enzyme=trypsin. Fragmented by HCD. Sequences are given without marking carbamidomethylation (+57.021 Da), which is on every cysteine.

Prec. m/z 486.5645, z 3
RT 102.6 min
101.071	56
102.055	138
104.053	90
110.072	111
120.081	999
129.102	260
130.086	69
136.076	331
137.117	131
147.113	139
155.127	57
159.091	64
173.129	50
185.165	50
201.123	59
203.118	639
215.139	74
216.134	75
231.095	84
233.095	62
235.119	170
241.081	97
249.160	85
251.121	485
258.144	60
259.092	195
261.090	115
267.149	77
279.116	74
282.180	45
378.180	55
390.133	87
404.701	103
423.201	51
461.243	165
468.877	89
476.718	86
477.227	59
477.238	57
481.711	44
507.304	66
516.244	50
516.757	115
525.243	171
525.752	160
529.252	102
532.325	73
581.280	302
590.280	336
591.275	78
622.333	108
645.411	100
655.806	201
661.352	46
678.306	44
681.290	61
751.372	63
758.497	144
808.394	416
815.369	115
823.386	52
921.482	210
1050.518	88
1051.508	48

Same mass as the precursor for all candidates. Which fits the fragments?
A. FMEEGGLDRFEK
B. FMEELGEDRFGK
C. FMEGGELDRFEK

Option B. Matched ions (b and y): 7 for A, 12 for B and 5 for C.

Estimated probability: 99%
Explained peaks:
147.113,y1 +K
507.304,y4 +RFG
622.333,y5 +D
751.372,y6 +E
808.394,y7 +G
404.701,y7++
921.482,y8 +L
461.243,y8++
1050.518,y9 +E
590.280,y10++ +E
655.806,y11++ +M
279.116,b2 +FM
129.102,y1-H2O
130.086,y1-NH3
516.757,y9-H2O++
581.280,y10-H2O++
251.121,a2
231.095,internal EE-CO
233.095,internal ME-CO
241.081,internal EE-H2O
259.092,internal EE
261.090,internal ME
390.133,internal MEE
102.055,immonium E
104.053,immonium M
120.081,immonium F
Likely also present: FFQEEVIPHHSEWEK/4 at m/z 486.24, with b3 423.201, y4 591.275, y5 678.306, b5 681.290, y6 815.369